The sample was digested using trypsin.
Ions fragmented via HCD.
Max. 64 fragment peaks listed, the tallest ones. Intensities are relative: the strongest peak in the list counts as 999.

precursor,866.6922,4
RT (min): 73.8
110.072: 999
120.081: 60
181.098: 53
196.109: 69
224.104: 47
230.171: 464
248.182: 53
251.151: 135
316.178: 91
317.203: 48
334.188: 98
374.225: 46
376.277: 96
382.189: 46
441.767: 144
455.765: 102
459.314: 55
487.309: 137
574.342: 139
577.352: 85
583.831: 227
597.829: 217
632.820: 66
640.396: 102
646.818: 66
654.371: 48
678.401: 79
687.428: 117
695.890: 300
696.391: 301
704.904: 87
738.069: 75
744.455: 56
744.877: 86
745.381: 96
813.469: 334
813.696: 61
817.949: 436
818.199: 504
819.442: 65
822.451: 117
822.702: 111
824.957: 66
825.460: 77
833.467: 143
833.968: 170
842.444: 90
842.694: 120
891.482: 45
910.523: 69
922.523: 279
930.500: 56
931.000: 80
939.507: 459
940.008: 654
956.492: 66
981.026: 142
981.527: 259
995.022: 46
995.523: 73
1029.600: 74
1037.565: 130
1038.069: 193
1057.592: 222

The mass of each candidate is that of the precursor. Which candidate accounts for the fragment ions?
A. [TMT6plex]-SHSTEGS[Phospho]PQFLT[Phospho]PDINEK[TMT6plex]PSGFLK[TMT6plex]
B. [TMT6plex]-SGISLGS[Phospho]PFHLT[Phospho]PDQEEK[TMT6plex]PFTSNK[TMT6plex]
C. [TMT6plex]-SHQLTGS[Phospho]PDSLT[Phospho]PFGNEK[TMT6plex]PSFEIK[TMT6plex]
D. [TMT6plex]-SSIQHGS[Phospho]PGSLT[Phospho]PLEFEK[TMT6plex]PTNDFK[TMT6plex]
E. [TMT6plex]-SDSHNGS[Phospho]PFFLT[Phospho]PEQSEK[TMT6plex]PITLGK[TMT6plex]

B - [TMT6plex]-SGISLGS[Phospho]PFHLT[Phospho]PDQEEK[TMT6plex]PFTSNK[TMT6plex]. For the b and y ions, the match counts are 2 for A, 13 for B, 2 for C, 2 for D and 2 for E.

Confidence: firm
Peak identities: 110.072 imm. H, 120.081 imm. F, 230.171 intact tag, 251.151 int. HL, 317.203 b1, 374.225 b2, 376.277 y1, 382.189 int. PFH, 459.314 a3, 487.309 b3, 574.342 b4, 577.352 y3, 597.829 b10-H3PO4++, 640.396 y7++, 646.818 b10++, 654.371 b11-H3PO4++, 678.401 y4, 687.428 b5, 744.877 b12-H3PO4++, 745.381 b12-H3PO4++ iso1, 813.469 b7-H3PO4, 824.957 y10-NH3++, 825.460 y10-NH3++ iso1, 833.467 y10++, 833.968 y10++ iso1, 910.523 b8-H3PO4, 922.523 y6, 930.500 y12-H2O++, 931.000 y12-NH3++, 939.507 y12++, 940.008 y12++ iso1, 956.492 int. PDQEEK[TMT6plex], 981.026 y13-H3PO4++, 981.527 y13-H3PO4++ iso1, 1037.565 y14-H3PO4++, 1038.069 y14-H3PO4++ iso1, 1057.592 b9-H3PO4